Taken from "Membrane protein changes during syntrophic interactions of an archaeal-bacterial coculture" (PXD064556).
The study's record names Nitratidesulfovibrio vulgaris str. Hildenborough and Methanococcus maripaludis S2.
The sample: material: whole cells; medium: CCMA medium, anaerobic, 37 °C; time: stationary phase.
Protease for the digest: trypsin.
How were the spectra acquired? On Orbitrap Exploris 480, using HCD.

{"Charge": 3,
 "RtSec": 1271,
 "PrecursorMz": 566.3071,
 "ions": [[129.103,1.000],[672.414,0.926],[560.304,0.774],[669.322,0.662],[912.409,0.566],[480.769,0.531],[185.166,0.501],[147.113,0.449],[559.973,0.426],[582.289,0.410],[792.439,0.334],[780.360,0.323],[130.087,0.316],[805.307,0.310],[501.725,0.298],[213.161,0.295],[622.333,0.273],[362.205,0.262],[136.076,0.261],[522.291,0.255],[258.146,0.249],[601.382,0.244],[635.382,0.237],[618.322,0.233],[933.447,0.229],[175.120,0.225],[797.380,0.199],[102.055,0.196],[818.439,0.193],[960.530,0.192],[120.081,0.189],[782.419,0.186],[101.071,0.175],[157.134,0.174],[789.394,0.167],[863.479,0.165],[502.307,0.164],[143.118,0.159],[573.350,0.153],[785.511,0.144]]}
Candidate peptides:
#1 M(+15.99)KILVAIDQSGYSQK	very strong, 99%
Mods: oxidation on M1; Chemical formula: C74H125N19O24S; Matched intensity: 60%; Cleavages seen: 9 of 14; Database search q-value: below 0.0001; Protein match: Universal stress protein family (DVU_2100, Q72A97); Species: Nitratidesulfovibrio vulgaris; Precursor neutral mass: 1695.899 Da
Peaks accounted for: y1-H2O+ (129.103), b6+ (672.414), prec-H2O+++ (560.304), y6+ (669.322), y8+ (912.409), int LV-CO (185.166), y1+ (147.113), y5+ (582.289), y7-NH3+ (780.360), y1-NH3+ (130.087), int LV (213.161), y3+ (362.205), imm(Y) (136.076), y2-NH3+ (258.146), b5+ (601.382), y7+ (797.380), imm(Q) (101.071), b4+ (502.307)